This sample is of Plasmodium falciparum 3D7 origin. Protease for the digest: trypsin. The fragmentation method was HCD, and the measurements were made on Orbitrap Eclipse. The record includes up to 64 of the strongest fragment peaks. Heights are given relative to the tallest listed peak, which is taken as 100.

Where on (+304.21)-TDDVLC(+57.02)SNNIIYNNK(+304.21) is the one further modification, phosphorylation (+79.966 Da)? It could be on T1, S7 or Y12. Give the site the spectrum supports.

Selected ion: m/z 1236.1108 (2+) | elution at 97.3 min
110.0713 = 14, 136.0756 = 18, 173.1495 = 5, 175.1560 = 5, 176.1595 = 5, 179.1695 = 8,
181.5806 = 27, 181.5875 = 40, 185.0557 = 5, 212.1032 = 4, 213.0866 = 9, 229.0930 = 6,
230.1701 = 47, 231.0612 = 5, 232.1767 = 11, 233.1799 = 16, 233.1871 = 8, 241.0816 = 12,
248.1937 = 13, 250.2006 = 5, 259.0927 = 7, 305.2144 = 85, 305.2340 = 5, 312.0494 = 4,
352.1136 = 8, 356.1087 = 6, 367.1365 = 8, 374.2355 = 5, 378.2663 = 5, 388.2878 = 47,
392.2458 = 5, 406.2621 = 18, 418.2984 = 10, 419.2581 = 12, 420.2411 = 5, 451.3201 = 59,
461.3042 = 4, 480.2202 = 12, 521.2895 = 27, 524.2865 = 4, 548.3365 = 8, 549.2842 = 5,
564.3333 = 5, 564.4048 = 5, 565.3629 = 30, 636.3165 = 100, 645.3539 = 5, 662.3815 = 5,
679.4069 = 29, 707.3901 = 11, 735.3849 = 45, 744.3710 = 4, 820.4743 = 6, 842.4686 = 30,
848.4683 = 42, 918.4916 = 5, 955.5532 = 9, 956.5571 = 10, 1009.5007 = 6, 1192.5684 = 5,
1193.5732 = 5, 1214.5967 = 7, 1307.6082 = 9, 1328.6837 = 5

Answer: S7 ((+304.21)-TDDVLC(+57.02)S(+79.97)NNIIYNNK(+304.21)). Supporting ion data: y4+ at 842.4686 and y5+ at 955.5532. Fit: S7, not Y12. Compatible with b3+ at 636.3165, b4+ at 735.3849 and b5+ at 848.4683: S7. Not compatible: T1.

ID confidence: 0.99
Fragment ions: y1+ 451.32 | y2+ 565.36 | y3+ 679.41 | y4+ 842.47 | y5+ 955.55 | b1+ 406.26 | b2+ 521.29 | b3+ 636.32 | b4+ 735.38 | b5+ 848.47 | y2-NH3+ 548.34 | y3-NH3+ 662.38 | a1+ 378.27 | a4+ 707.39 | a5+ 820.47 | NN internal 229.09 | DD internal 231.06 | imm. Y 136.08 | intact tag 305.21 | y5+ M+1 956.56